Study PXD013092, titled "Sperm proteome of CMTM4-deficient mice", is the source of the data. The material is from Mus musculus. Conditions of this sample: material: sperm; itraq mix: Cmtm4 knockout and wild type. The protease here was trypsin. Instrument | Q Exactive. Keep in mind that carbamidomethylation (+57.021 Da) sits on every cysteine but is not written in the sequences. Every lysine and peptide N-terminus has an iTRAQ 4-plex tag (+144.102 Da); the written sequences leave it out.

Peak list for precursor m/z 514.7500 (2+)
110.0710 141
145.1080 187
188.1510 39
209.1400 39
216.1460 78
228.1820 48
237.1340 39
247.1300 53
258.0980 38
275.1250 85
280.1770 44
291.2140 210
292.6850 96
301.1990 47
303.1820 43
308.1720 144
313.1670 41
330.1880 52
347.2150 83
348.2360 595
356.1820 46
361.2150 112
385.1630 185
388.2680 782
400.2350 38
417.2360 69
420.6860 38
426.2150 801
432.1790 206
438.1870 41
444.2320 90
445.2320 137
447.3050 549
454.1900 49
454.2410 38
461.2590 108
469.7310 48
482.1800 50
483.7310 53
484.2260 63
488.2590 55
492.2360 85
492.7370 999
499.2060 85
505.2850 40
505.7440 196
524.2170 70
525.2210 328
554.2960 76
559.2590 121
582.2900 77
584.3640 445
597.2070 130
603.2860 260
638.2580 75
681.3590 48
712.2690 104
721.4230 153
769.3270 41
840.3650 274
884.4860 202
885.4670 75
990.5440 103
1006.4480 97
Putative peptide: AGTNDPK, carrying a calcium ion in place of two protons (+37.947 Da) at an undetermined site, probability 90%
From protein: A-kinase anchor protein 4 (Akap4, Q60662) | Precursor neutral mass: 1027.485 Da
Explained peaks: [(145.1080, "intact tag"), (188.1510, "a1"), (216.1460, "b1"), (291.2140, "y1"), (388.2680, "y2"), (488.2590, "b4"), (505.7440, "prec-H2O++"), (524.2170, "y3-NH3"), (638.2580, "y4-NH3")]